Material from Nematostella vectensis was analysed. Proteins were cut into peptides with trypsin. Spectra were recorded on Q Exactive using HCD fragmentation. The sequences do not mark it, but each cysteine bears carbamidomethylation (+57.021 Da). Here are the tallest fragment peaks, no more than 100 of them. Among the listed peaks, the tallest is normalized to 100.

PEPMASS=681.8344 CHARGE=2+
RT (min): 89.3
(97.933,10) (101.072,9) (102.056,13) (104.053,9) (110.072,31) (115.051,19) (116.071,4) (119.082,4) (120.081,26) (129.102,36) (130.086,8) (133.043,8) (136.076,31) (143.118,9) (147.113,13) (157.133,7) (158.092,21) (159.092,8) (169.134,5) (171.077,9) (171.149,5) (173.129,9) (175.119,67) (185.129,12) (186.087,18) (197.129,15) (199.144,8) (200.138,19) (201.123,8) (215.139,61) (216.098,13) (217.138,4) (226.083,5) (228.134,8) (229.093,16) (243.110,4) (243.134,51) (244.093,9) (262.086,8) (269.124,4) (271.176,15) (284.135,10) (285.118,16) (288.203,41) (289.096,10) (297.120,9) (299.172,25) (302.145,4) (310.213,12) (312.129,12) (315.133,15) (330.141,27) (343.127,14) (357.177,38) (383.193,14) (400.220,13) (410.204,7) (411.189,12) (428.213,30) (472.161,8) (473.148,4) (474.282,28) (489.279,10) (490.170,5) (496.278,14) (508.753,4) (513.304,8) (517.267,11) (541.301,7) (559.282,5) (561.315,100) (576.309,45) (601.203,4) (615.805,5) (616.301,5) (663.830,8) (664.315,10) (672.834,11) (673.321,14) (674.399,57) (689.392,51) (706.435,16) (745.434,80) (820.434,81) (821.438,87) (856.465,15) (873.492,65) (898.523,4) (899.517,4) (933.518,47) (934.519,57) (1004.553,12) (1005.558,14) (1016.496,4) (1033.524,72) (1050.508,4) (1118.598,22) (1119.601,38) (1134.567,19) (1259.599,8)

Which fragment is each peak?
101.07 is imm(Q) | 115.05 is b2 | 133.04 is imm(C(cam)) | 158.09 is y1-NH3 | 159.09 is imm(W) | 175.12 is y1 | 229.09 is b3 | 271.18 is y2-NH3 | 288.20 is y2 | 302.15 is a4 | 312.13 is b4-H2O | 330.14 is b4 | 400.22 is QALS internal | 472.16 is b5-H2O | 473.15 is b5-NH3 | 474.28 is y3 | 490.17 is b5 | 508.75 is y8-NH3^2+ | 517.27 is y8^2+ | 559.28 is y9-NH3^2+ | 561.32 is y4 | 601.20 is b6-NH3 | 615.81 is y10-H2O^2+ | 616.30 is y10-NH3^2+ | 672.83 is parent-H2O^2+ | 673.32 is parent-NH3^2+ | 674.40 is y5 | 745.43 is y6 | 856.47 is y7-NH3 | 873.49 is y7 | 1016.50 is y8-NH3 | 1033.52 is y8 | 1134.57 is y9

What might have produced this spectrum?
GGNTCQALSWLR (99%)

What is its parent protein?
Peptidase C1A papain C-terminal domain-containing protein (NEMVEDRAFT_v1g125012, A7SNM3), residues 43 to 54.

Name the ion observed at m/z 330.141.
You are looking at b4 at m/z 330.141, which corresponds to the first 4 residues (GGNT), charge 1+.